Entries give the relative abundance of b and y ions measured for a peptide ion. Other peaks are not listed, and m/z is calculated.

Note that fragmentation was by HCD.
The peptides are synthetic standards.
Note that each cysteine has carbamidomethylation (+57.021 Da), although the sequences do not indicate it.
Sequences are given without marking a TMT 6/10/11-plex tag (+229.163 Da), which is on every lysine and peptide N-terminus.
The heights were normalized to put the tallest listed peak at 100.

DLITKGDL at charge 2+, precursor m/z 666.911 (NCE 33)
345.197 = 18 b1; 458.281 = 14 b2; 494.816 = 2 y7++; 515.339 = 12 b5++; 543.850 = 5 b6++
571.365 = 13 b3; 601.363 = 100 b7++; 661.408 = 6 y4; 672.413 = 5 b4; 762.456 = 11 y5
875.540 = 8 y6; 988.624 = 10 y7

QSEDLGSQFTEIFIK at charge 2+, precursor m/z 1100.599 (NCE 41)
358.229 = 38 b1; 376.276 = 70 y1; 445.261 = 15 b2; 489.360 = 32 y2; 574.303 = 17 b3
636.428 = 40 y3; 689.330 = 100 b4; 749.512 = 16 y4; 802.414 = 27 b5; 859.436 = 22 b6
878.555 = 10 y5; 946.468 = 18 b7; 979.603 = 4 y6; 1074.526 = 24 b8; 1221.595 = 10 b9
1322.643 = 5 b10; 1451.685 = 16 b11

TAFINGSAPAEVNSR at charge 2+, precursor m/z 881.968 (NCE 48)
175.119 = 36 y1; 262.151 = 15 y2; 331.218 = 88 b1; 376.194 = 10 y3; 402.255 = 100 b2
475.262 = 24 y4; 549.323 = 79 b3; 604.305 = 4 y5; 662.407 = 25 b4; 675.342 = 3 y6
772.395 = 13 y7; 776.450 = 13 b5; 833.472 = 9 b6; 843.432 = 5 y8; 920.504 = 11 b7
930.464 = 2 y9; 987.485 = 5 y10; 991.541 = 5 b8; 1101.528 = 4 y11; 1214.612 = 2 y12

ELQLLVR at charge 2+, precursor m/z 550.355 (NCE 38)
175.119 = 100 y1; 274.187 = 7 y2; 359.213 = 27 b1; 371.253 = 1 y6++; 387.271 = 5 y3
472.297 = 18 b2; 500.355 = 7 y4; 600.355 = 70 b3; 628.414 = 8 y5; 713.440 = 74 b4
741.498 = 26 y6; 826.524 = 44 b5; 925.592 = 12 b6

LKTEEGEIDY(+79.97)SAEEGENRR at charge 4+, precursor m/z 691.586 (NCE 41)
166.114 = 5 y2++; 175.119 = 67 y1; 223.135 = 40 y3++; 254.128 = 4 y6+++; 287.656 = 5 y4++
316.167 = 62 y5++; 331.220 = 5 y2; 343.254 = 19 b1; 350.760 = 12 b2++; 380.688 = 47 y6++
401.284 = 9 b3++; 445.210 = 14 y7++; 445.263 = 8 y3; 465.805 = 22 b4++; 480.728 = 9 y8++
524.244 = 16 y9++; 530.326 = 26 b5++; 558.837 = 29 b6++; 623.358 = 100 b7++; 631.327 = 13 y5
645.759 = 25 y10++; 679.900 = 23 b8++; 737.414 = 86 b9++; 759.815 = 3 y12++; 858.929 = 8 b10++
863.742 = 4 b18+++; 902.445 = 4 b11++; 1245.709 = 6 b7

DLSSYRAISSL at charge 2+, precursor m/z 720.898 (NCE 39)
132.102 = 13 y1; 219.134 = 21 y2; 306.166 = 7 y3; 345.197 = 100 b1; 458.281 = 32 b2
476.258 = 52 b6++; 511.777 = 15 b7++; 545.313 = 39 b3; 568.319 = 10 b8++; 611.835 = 11 b9++
632.345 = 77 b4; 646.388 = 7 y6; 655.351 = 21 b10++; 795.409 = 26 b5; 809.452 = 7 y7
896.484 = 8 y8; 983.516 = 37 y9; 1096.600 = 62 y10